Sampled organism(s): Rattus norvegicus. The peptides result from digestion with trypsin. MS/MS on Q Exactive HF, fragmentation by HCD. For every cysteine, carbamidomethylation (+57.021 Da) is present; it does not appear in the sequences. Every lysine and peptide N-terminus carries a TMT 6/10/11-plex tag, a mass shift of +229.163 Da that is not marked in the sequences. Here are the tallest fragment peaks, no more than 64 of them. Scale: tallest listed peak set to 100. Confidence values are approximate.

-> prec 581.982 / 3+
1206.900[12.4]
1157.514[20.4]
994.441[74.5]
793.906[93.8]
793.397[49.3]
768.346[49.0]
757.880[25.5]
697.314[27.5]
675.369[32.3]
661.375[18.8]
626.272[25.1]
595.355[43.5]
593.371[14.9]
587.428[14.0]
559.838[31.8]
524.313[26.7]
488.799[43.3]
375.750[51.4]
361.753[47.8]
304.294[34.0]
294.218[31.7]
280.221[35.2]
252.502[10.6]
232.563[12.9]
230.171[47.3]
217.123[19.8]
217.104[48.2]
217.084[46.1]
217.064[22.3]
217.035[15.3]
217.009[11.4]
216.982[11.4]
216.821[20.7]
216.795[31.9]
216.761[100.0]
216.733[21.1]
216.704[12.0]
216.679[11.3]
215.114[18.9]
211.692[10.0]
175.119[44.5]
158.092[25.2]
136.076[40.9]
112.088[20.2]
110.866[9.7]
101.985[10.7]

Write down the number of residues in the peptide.
It has 11 residues.

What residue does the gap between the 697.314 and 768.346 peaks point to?
Gap: 71.032 | Match: alanine (A) | Residue mass: 71.037

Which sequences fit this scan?
KYPEAAACYGR
Estimated probability: 99%
Next best: none in contention

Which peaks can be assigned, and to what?
175.119: y1; 626.272: y5; 697.314: y6; 768.346: y7; 994.441: y9; 1157.514: y10; 587.428: b1; 294.218: b1²⁺; 375.750: b2²⁺; 488.799: b4²⁺; 524.313: b5²⁺; 559.838: b6²⁺; 595.355: b7²⁺; 675.369: b8²⁺; 158.092: y1-NH3; 215.114: y2-NH3; 112.088: immonium R-NH3; 136.076: immonium Y; 230.171: intact tag

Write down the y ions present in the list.
y1, y5, y6, y7, y9 and y10.

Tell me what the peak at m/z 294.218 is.
You are looking at b1²⁺ at m/z 294.218, which corresponds to the first residue (K), charge 2+.

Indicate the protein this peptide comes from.
E3 ubiquitin-protein ligase CHIP (Stub1, A6HD62), residues 42 to 52.

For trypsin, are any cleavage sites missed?
The number of missed sites is 1: after K1.